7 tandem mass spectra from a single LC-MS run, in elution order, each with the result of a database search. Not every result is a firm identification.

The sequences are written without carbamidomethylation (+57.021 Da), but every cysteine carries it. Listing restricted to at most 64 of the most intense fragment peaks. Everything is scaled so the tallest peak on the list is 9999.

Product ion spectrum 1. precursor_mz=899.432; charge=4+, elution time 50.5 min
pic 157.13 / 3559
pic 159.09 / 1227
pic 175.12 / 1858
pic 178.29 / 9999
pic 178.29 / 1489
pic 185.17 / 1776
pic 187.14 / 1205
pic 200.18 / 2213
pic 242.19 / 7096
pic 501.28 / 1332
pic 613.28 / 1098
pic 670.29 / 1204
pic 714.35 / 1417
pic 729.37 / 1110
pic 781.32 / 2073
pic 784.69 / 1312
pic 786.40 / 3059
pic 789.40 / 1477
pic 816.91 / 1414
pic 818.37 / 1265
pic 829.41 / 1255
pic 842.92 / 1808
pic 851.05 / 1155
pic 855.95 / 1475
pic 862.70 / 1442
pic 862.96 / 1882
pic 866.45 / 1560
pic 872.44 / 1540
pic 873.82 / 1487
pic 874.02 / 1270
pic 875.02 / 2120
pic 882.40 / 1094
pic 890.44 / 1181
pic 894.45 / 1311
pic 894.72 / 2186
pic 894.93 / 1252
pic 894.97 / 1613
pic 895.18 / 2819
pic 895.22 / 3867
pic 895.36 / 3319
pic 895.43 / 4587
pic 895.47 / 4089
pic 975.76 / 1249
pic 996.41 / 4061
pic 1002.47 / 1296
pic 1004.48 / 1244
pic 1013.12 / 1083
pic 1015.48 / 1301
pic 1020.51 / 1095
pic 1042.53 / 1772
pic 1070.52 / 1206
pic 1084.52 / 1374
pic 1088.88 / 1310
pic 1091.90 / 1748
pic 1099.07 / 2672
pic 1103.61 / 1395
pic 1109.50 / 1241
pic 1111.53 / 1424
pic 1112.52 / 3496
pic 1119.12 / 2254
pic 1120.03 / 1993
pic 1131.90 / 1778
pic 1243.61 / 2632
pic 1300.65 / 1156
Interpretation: GGHTEATIDLM[+15.9949]TLAGFKPAGVLCELTNDDGTM[+15.9949]AR, good
Elemental formula: C150H244N42O54S3; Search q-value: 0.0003; Protein: 3,4-dihydroxy-2-butanone 4-phosphate synthase (ribB, P0A7J1)
Fragment matches:
pic 157.13 / 3559 [?]
pic 159.09 / 1227 [?]
pic 175.12 / 1858 [y1]
pic 178.29 / 9999 [?]
pic 178.29 / 1489 [?]
pic 185.17 / 1776 [?]
pic 187.14 / 1205 [?]
pic 200.18 / 2213 [?]
pic 242.19 / 7096 [?]
pic 501.28 / 1332 [?]
pic 613.28 / 1098 [b12-H2O++]
pic 670.29 / 1204 [?]
pic 714.35 / 1417 [b14++]
pic 729.37 / 1110 [?]
pic 781.32 / 2073 [y7]
pic 784.69 / 1312 [?]
pic 786.40 / 3059 [b23+++]
pic 789.40 / 1477 [?]
pic 816.91 / 1414 [?]
pic 818.37 / 1265 [?]
pic 829.41 / 1255 [b24+++]
pic 842.92 / 1808 [?]
pic 851.05 / 1155 [?]
pic 855.95 / 1475 [?]
pic 862.70 / 1442 [?]
pic 862.96 / 1882 [?]
pic 866.45 / 1560 [?]
pic 872.44 / 1540 [?]
pic 873.82 / 1487 [?]
pic 874.02 / 1270 [?]
pic 875.02 / 2120 [?]
pic 882.40 / 1094 [b9]
pic 890.44 / 1181 [?]
pic 894.45 / 1311 [?]
pic 894.72 / 2186 [?]
pic 894.93 / 1252 [p-H2O++++]
pic 894.97 / 1613 [?]
pic 895.18 / 2819 [p-NH3++++]
pic 895.22 / 3867 [?]
pic 895.36 / 3319 [y8]
pic 895.43 / 4587 [p-NH3++++ M+1]
pic 895.47 / 4089 [?]
pic 975.76 / 1249 [?]
pic 996.41 / 4061 [y9]
pic 1002.47 / 1296 [?]
pic 1004.48 / 1244 [?]
pic 1013.12 / 1083 [?]
pic 1015.48 / 1301 [b29+++]
pic 1020.51 / 1095 [?]
pic 1042.53 / 1772 [b21++]
pic 1070.52 / 1206 [?]
pic 1084.52 / 1374 [y20++]
pic 1088.88 / 1310 [?]
pic 1091.90 / 1748 [?]
pic 1099.07 / 2672 [b22++]
pic 1103.61 / 1395 [?]
pic 1109.50 / 1241 [y10]
pic 1111.53 / 1424 [y21-NH3++]
pic 1112.52 / 3496 [?]
pic 1119.12 / 2254 [?]
pic 1120.03 / 1993 [y21++]
pic 1131.90 / 1778 [?]
pic 1243.61 / 2632 [b24++]
pic 1300.65 / 1156 [?]

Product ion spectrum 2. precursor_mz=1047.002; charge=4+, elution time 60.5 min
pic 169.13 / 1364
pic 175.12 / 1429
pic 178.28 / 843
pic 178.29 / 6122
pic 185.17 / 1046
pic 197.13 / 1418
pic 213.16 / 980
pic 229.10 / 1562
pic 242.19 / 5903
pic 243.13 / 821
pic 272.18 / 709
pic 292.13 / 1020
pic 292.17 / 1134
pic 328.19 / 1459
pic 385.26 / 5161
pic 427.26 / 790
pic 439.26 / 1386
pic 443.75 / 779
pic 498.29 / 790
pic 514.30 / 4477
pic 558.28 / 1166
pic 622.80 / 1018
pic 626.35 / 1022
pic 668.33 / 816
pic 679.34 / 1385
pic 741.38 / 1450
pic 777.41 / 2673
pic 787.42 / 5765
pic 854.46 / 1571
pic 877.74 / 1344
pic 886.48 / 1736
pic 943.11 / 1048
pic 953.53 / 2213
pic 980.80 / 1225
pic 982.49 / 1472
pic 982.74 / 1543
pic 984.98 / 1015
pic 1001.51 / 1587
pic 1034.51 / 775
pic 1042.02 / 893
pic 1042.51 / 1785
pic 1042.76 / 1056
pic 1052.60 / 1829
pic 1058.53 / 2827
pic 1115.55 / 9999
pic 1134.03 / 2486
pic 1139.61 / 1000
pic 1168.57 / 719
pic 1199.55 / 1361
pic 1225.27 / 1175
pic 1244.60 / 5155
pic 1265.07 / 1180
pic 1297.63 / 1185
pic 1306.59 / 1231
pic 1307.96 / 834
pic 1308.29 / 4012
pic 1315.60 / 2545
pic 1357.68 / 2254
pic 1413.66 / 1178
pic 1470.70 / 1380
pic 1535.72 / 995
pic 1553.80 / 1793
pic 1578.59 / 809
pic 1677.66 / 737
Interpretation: unknown

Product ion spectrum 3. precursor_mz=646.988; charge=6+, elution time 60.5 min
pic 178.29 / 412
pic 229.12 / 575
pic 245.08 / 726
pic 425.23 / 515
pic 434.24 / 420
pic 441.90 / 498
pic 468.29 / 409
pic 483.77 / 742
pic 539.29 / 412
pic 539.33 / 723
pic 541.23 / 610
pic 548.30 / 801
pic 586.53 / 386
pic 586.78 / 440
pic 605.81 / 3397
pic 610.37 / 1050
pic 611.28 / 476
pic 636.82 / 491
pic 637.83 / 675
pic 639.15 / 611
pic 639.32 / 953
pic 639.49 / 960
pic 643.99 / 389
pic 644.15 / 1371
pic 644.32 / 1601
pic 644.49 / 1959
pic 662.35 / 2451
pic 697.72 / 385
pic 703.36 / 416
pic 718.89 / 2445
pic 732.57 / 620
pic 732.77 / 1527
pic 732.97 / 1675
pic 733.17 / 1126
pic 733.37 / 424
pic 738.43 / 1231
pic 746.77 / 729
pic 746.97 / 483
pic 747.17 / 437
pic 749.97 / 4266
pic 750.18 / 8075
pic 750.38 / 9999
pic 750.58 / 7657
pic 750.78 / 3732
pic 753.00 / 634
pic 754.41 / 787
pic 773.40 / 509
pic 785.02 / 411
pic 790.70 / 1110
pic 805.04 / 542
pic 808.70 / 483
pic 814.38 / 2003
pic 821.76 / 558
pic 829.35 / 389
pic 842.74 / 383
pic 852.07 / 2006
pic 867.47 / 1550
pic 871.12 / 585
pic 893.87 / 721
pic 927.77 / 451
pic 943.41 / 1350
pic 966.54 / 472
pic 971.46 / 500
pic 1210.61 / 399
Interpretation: MSM[+15.9949]GHEVVGHWFNEEVKENLALLDEVEQAAHALK, tentative; alternatively M[+15.9949]SMGHEVVGHWFNEEVKENLALLDEVEQAAHALK, tentative
Protein: UPF0231 protein YacL (yacL, P0A8E6)
Fragment matches (first sequence):
pic 178.29 / 412 [?]
pic 229.12 / 575 [?]
pic 245.08 / 726 [?]
pic 425.23 / 515 [y8-H2O++]
pic 434.24 / 420 [y8++]
pic 441.90 / 498 [y12+++]
pic 468.29 / 409 [y4]
pic 483.77 / 742 [y9++]
pic 539.29 / 412 [y10-H2O++]
pic 539.33 / 723 [y5]
pic 541.23 / 610 [b10++]
pic 548.30 / 801 [y10++]
pic 586.53 / 386 [?]
pic 586.78 / 440 [?]
pic 605.81 / 3397 [y11++]
pic 610.37 / 1050 [y6]
pic 611.28 / 476 [?]
pic 636.82 / 491 [?]
pic 637.83 / 675 [?]
pic 639.15 / 611 [?]
pic 639.32 / 953 [?]
pic 639.49 / 960 [?]
pic 643.99 / 389 [p-H2O^6]
pic 644.15 / 1371 [p-NH3^6]
pic 644.32 / 1601 [p-NH3^6 M+1]
pic 644.49 / 1959 [p-NH3^6 M+2]
pic 662.35 / 2451 [y12++]
pic 697.72 / 385 [y19+++]
pic 703.36 / 416 [?]
pic 718.89 / 2445 [y13++]
pic 732.57 / 620 [?]
pic 732.77 / 1527 [?]
pic 732.97 / 1675 [?]
pic 733.17 / 1126 [?]
pic 733.37 / 424 [?]
pic 738.43 / 1231 [y7]
pic 746.77 / 729 [?]
pic 746.97 / 483 [?]
pic 747.17 / 437 [?]
pic 749.97 / 4266 [?]
pic 750.18 / 8075 [?]
pic 750.38 / 9999 [?]
pic 750.58 / 7657 [?]
pic 750.78 / 3732 [?]
pic 753.00 / 634 [b19+++]
pic 754.41 / 787 [y14++]
pic 773.40 / 509 [?]
pic 785.02 / 411 [?]
pic 790.70 / 1110 [b20+++]
pic 805.04 / 542 [?]
pic 808.70 / 483 [?]
pic 814.38 / 2003 [b21+++]
pic 821.76 / 558 [y22+++]
pic 829.35 / 389 [b14++]
pic 842.74 / 383 [?]
pic 852.07 / 2006 [b22+++]
pic 867.47 / 1550 [y8]
pic 871.12 / 585 [?]
pic 893.87 / 721 [b15++]
pic 927.77 / 451 [?]
pic 943.41 / 1350 [b16++]
pic 966.54 / 472 [y9]
pic 971.46 / 500 [?]
pic 1210.61 / 399 [y11]

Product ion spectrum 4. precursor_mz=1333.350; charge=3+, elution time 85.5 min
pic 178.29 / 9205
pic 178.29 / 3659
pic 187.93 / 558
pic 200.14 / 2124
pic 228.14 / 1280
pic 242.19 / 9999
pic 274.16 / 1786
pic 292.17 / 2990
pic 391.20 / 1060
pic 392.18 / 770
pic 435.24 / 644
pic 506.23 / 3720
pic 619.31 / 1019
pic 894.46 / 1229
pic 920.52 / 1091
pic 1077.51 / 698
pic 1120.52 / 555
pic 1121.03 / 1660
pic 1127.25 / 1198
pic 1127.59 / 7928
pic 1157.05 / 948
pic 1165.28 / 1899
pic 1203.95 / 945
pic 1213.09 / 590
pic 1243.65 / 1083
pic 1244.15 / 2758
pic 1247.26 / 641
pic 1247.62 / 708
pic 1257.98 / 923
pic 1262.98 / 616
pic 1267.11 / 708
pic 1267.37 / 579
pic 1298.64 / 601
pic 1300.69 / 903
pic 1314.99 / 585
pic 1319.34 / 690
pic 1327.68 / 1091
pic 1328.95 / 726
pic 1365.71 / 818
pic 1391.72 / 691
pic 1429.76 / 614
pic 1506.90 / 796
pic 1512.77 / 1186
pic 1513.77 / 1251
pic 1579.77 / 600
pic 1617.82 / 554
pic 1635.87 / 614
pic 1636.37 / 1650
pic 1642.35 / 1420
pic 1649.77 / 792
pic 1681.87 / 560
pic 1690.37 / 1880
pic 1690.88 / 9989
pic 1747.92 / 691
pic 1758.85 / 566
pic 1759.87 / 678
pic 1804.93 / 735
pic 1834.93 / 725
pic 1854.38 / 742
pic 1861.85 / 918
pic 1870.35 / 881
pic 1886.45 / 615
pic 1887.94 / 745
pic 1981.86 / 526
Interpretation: NLYDLPPEEAKEIPQVAGSLEEALNELDLDREFLK, tentative
Fragment matches:
pic 178.29 / 9205 [?]
pic 178.29 / 3659 [?]
pic 187.93 / 558 [?]
pic 200.14 / 2124 [a2]
pic 228.14 / 1280 [b2]
pic 242.19 / 9999 [y2-H2O]
pic 274.16 / 1786 [?]
pic 292.17 / 2990 [?]
pic 391.20 / 1060 [b3]
pic 392.18 / 770 [?]
pic 435.24 / 644 [?]
pic 506.23 / 3720 [b4]
pic 619.31 / 1019 [b5]
pic 894.46 / 1229 [?]
pic 920.52 / 1091 [y7]
pic 1077.51 / 698 [?]
pic 1120.52 / 555 [?]
pic 1121.03 / 1660 [?]
pic 1127.25 / 1198 [?]
pic 1127.59 / 7928 [?]
pic 1157.05 / 948 [?]
pic 1165.28 / 1899 [?]
pic 1203.95 / 945 [?]
pic 1213.09 / 590 [?]
pic 1243.65 / 1083 [y22++]
pic 1244.15 / 2758 [y22++ M+1]
pic 1247.26 / 641 [?]
pic 1247.62 / 708 [b23++]
pic 1257.98 / 923 [?]
pic 1262.98 / 616 [?]
pic 1267.11 / 708 [?]
pic 1267.37 / 579 [?]
pic 1298.64 / 601 [?]
pic 1300.69 / 903 [?]
pic 1314.99 / 585 [?]
pic 1319.34 / 690 [?]
pic 1327.68 / 1091 [p-NH3+++]
pic 1328.95 / 726 [?]
pic 1365.71 / 818 [?]
pic 1391.72 / 691 [y11]
pic 1429.76 / 614 [?]
pic 1506.90 / 796 [?]
pic 1512.77 / 1186 [b13]
pic 1513.77 / 1251 [b13 M+1]
pic 1579.77 / 600 [?]
pic 1617.82 / 554 [?]
pic 1635.87 / 614 [?]
pic 1636.37 / 1650 [?]
pic 1642.35 / 1420 [?]
pic 1649.77 / 792 [?]
pic 1681.87 / 560 [y30-NH3++]
pic 1690.37 / 1880 [y30++]
pic 1690.88 / 9989 [?]
pic 1747.92 / 691 [?]
pic 1758.85 / 566 [?]
pic 1759.87 / 678 [?]
pic 1804.93 / 735 [?]
pic 1834.93 / 725 [?]
pic 1854.38 / 742 [?]
pic 1861.85 / 918 [?]
pic 1870.35 / 881 [?]
pic 1886.45 / 615 [?]
pic 1887.94 / 745 [?]
pic 1981.86 / 526 [?]

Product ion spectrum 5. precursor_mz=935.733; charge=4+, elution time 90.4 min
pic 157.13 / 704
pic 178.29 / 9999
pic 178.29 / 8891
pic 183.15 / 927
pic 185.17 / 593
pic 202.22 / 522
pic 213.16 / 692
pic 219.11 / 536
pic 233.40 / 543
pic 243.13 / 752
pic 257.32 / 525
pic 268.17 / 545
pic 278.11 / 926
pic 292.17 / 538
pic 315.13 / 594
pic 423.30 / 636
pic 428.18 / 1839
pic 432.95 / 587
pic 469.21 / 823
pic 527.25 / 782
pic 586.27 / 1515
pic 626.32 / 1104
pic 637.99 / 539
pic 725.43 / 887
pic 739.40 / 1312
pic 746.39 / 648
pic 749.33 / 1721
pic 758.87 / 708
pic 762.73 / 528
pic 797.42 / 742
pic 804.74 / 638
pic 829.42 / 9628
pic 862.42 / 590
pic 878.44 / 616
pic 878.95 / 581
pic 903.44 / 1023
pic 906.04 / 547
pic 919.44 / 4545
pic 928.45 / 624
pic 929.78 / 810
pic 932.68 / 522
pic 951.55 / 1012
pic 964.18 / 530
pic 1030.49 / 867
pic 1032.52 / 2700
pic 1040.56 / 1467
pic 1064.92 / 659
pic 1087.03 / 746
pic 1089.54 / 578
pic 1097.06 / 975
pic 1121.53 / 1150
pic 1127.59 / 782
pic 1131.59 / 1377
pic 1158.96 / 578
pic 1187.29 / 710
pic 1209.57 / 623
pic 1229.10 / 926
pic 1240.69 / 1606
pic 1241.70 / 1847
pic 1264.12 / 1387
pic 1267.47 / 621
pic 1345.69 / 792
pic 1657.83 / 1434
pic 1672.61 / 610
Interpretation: ALMM[+15.9949]STNNILSPANGEPIIVPSQDVVLGLYYM[+15.9949]TR, tentative; alternatively ALM[+15.9949]MSTNNILSPANGEPIIVPSQDVVLGLYYM[+15.9949]TR, tentative
Protein: DNA-directed RNA polymerase subunit beta' (rpoC, P0A8T8)
Fragment matches (first sequence):
pic 157.13 / 704 [a2]
pic 178.29 / 9999 [?]
pic 178.29 / 8891 [?]
pic 183.15 / 927 [?]
pic 185.17 / 593 [?]
pic 202.22 / 522 [?]
pic 213.16 / 692 [?]
pic 219.11 / 536 [?]
pic 233.40 / 543 [?]
pic 243.13 / 752 [?]
pic 257.32 / 525 [?]
pic 268.17 / 545 [?]
pic 278.11 / 926 [?]
pic 292.17 / 538 [?]
pic 315.13 / 594 [?]
pic 423.30 / 636 [int PIIV]
pic 428.18 / 1839 [int PSQD]
pic 432.95 / 587 [?]
pic 469.21 / 823 [int PANGE]
pic 527.25 / 782 [int PSQDV]
pic 586.27 / 1515 [y4]
pic 626.32 / 1104 [int PSQDVV]
pic 637.99 / 539 [?]
pic 725.43 / 887 [?]
pic 739.40 / 1312 [?]
pic 746.39 / 648 [?]
pic 749.33 / 1721 [y5]
pic 758.87 / 708 [?]
pic 762.73 / 528 [?]
pic 797.42 / 742 [y14-CH4SO++]
pic 804.74 / 638 [?]
pic 829.42 / 9628 [y14++]
pic 862.42 / 590 [y6]
pic 878.44 / 616 [?]
pic 878.95 / 581 [y15++]
pic 903.44 / 1023 [?]
pic 906.04 / 547 [?]
pic 919.44 / 4545 [y7]
pic 928.45 / 624 [?]
pic 929.78 / 810 [?]
pic 932.68 / 522 [?]
pic 951.55 / 1012 [?]
pic 964.18 / 530 [?]
pic 1030.49 / 867 [?]
pic 1032.52 / 2700 [y8]
pic 1040.56 / 1467 [y18++]
pic 1064.92 / 659 [?]
pic 1087.03 / 746 [?]
pic 1089.54 / 578 [?]
pic 1097.06 / 975 [?]
pic 1121.53 / 1150 [?]
pic 1127.59 / 782 [?]
pic 1131.59 / 1377 [y9]
pic 1158.96 / 578 [?]
pic 1187.29 / 710 [?]
pic 1209.57 / 623 [?]
pic 1229.10 / 926 [?]
pic 1240.69 / 1606 [?]
pic 1241.70 / 1847 [?]
pic 1264.12 / 1387 [?]
pic 1267.47 / 621 [?]
pic 1345.69 / 792 [y11]
pic 1657.83 / 1434 [y14]
pic 1672.61 / 610 [?]

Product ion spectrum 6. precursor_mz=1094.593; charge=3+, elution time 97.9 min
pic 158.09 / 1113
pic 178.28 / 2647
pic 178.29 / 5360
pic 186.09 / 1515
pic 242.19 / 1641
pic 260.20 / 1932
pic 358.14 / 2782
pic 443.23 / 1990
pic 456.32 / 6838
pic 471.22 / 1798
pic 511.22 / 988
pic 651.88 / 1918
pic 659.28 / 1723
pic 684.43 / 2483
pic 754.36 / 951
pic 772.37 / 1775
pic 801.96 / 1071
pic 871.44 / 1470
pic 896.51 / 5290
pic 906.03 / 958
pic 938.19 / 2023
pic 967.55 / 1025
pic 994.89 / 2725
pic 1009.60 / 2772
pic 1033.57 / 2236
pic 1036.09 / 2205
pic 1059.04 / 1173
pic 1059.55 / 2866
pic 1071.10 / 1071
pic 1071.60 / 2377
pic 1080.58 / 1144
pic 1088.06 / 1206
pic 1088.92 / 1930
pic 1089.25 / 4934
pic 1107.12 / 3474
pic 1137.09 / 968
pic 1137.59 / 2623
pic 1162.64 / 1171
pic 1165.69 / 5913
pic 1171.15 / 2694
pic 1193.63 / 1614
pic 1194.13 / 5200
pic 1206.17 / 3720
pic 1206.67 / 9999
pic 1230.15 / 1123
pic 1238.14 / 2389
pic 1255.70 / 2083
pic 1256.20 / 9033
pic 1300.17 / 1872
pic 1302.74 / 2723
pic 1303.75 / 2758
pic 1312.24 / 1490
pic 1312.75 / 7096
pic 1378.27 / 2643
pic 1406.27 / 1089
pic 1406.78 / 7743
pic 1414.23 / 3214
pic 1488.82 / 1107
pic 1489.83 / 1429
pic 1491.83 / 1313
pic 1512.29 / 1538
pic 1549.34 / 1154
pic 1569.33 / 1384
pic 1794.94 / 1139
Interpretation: NADGLGMLVAQAAHAFLLWHGVLPDVEPVIK, firm
Elemental formula: C152H237N39O40S; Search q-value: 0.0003; Protein: Shikimate dehydrogenase (NADP(+)) (aroE, P15770)
Fragment matches:
pic 158.09 / 1113 [a2]
pic 178.28 / 2647 [?]
pic 178.29 / 5360 [?]
pic 186.09 / 1515 [b2]
pic 242.19 / 1641 [y2-H2O]
pic 260.20 / 1932 [y2]
pic 358.14 / 2782 [b4]
pic 443.23 / 1990 [a5]
pic 456.32 / 6838 [y4]
pic 471.22 / 1798 [b5]
pic 511.22 / 988 [b6-NH3]
pic 651.88 / 1918 [y12++]
pic 659.28 / 1723 [b7]
pic 684.43 / 2483 [y6]
pic 754.36 / 951 [b8-H2O]
pic 772.37 / 1775 [b8]
pic 801.96 / 1071 [?]
pic 871.44 / 1470 [b9]
pic 896.51 / 5290 [y8]
pic 906.03 / 958 [?]
pic 938.19 / 2023 [?]
pic 967.55 / 1025 [?]
pic 994.89 / 2725 [?]
pic 1009.60 / 2772 [y9]
pic 1033.57 / 2236 [?]
pic 1036.09 / 2205 [?]
pic 1059.04 / 1173 [b20++]
pic 1059.55 / 2866 [b20++ M+1]
pic 1071.10 / 1071 [y19++]
pic 1071.60 / 2377 [y19++ M+1]
pic 1080.58 / 1144 [?]
pic 1088.06 / 1206 [?]
pic 1088.92 / 1930 [p-NH3+++]
pic 1089.25 / 4934 [p-NH3+++ M+1]
pic 1107.12 / 3474 [?]
pic 1137.09 / 968 [b22++]
pic 1137.59 / 2623 [?]
pic 1162.64 / 1171 [?]
pic 1165.69 / 5913 [y11]
pic 1171.15 / 2694 [?]
pic 1193.63 / 1614 [b23++]
pic 1194.13 / 5200 [?]
pic 1206.17 / 3720 [y22++]
pic 1206.67 / 9999 [y22++ M+1]
pic 1230.15 / 1123 [?]
pic 1238.14 / 2389 [?]
pic 1255.70 / 2083 [y23++]
pic 1256.20 / 9033 [?]
pic 1300.17 / 1872 [?]
pic 1302.74 / 2723 [y12]
pic 1303.75 / 2758 [y12 M+1]
pic 1312.24 / 1490 [y24++]
pic 1312.75 / 7096 [?]
pic 1378.27 / 2643 [?]
pic 1406.27 / 1089 [y26++]
pic 1406.78 / 7743 [?]
pic 1414.23 / 3214 [?]
pic 1488.82 / 1107 [y13]
pic 1489.83 / 1429 [y13 M+1]
pic 1491.83 / 1313 [?]
pic 1512.29 / 1538 [?]
pic 1549.34 / 1154 [?]
pic 1569.33 / 1384 [?]
pic 1794.94 / 1139 [?]

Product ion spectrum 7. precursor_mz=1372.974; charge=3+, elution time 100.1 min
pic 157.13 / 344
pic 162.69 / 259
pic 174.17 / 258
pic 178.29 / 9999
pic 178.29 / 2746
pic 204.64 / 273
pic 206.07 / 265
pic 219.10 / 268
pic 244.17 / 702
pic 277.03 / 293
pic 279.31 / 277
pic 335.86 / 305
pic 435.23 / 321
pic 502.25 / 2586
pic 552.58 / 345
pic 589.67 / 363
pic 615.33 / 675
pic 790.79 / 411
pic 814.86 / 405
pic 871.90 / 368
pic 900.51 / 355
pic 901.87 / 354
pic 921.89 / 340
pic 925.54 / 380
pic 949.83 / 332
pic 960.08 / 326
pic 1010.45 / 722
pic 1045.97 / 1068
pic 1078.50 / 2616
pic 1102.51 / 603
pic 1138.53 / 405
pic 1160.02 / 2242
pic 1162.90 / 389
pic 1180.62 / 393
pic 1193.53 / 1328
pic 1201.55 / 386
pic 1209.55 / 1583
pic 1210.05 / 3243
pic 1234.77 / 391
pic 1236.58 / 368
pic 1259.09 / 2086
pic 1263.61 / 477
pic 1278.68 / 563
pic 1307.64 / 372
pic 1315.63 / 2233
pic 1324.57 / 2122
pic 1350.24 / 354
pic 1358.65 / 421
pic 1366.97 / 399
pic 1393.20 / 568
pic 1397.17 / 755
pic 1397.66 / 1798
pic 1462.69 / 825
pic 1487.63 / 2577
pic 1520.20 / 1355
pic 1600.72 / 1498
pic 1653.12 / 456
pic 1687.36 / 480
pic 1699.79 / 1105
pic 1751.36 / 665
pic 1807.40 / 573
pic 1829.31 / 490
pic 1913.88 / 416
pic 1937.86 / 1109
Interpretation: TYLNGDHVTHPDFMLYDALDVVLYMDPMCLDAFPK, good
Elemental formula: C187H274N42O55S4; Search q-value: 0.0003; Protein: Glutathione S-transferase class-mu 26 kDa isozyme (P08515)
Fragment matches:
pic 157.13 / 344 [?]
pic 162.69 / 259 [?]
pic 174.17 / 258 [?]
pic 178.29 / 9999 [?]
pic 178.29 / 2746 [?]
pic 204.64 / 273 [?]
pic 206.07 / 265 [?]
pic 219.10 / 268 [?]
pic 244.17 / 702 [y2]
pic 277.03 / 293 [?]
pic 279.31 / 277 [?]
pic 335.86 / 305 [?]
pic 435.23 / 321 [int VTHP]
pic 502.25 / 2586 [?]
pic 552.58 / 345 [?]
pic 589.67 / 363 [?]
pic 615.33 / 675 [?]
pic 790.79 / 411 [?]
pic 814.86 / 405 [b14++]
pic 871.90 / 368 [?]
pic 900.51 / 355 [?]
pic 901.87 / 354 [?]
pic 921.89 / 340 [?]
pic 925.54 / 380 [?]
pic 949.83 / 332 [?]
pic 960.08 / 326 [?]
pic 1010.45 / 722 [b17++]
pic 1045.97 / 1068 [b18++]
pic 1078.50 / 2616 [y9]
pic 1102.51 / 603 [b19++]
pic 1138.53 / 405 [b10]
pic 1160.02 / 2242 [b20++]
pic 1162.90 / 389 [?]
pic 1180.62 / 393 [?]
pic 1193.53 / 1328 [y10]
pic 1201.55 / 386 [?]
pic 1209.55 / 1583 [b21++]
pic 1210.05 / 3243 [b21++ M+1]
pic 1234.77 / 391 [?]
pic 1236.58 / 368 [y21-NH3++]
pic 1259.09 / 2086 [b22++]
pic 1263.61 / 477 [?]
pic 1278.68 / 563 [?]
pic 1307.64 / 372 [?]
pic 1315.63 / 2233 [b23++]
pic 1324.57 / 2122 [y11]
pic 1350.24 / 354 [?]
pic 1358.65 / 421 [?]
pic 1366.97 / 399 [p-H2O+++]
pic 1393.20 / 568 [?]
pic 1397.17 / 755 [b24++]
pic 1397.66 / 1798 [b24++ M+1]
pic 1462.69 / 825 [b25++]
pic 1487.63 / 2577 [y12]
pic 1520.20 / 1355 [b26++]
pic 1600.72 / 1498 [y13]
pic 1653.12 / 456 [?]
pic 1687.36 / 480 [?]
pic 1699.79 / 1105 [y14]
pic 1751.36 / 665 [?]
pic 1807.40 / 573 [?]
pic 1829.31 / 490 [?]
pic 1913.88 / 416 [y16]
pic 1937.86 / 1109 [?]

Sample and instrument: Organism: Escherichia coli. Sample conditions: fraction: peptide SEC fraction 5. Proteolysis: trypsin. Precursors were fragmented using HCD; instrument: Orbitrap Fusion Lumos.